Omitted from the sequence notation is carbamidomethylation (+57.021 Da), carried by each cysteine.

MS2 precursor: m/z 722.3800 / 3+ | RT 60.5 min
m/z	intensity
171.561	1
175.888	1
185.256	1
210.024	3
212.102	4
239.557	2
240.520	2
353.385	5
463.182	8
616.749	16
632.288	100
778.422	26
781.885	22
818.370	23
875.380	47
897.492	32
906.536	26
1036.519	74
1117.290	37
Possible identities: {"AAGVGNLPILVGEVGWPTDGDK": 0.60}
Marked peaks: 632.288 -> y6 | 818.370 -> y7 | 875.380 -> y8 | 906.536 -> b10

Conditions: The digesting enzyme was trypsin. MS/MS acquired on Q Exactive.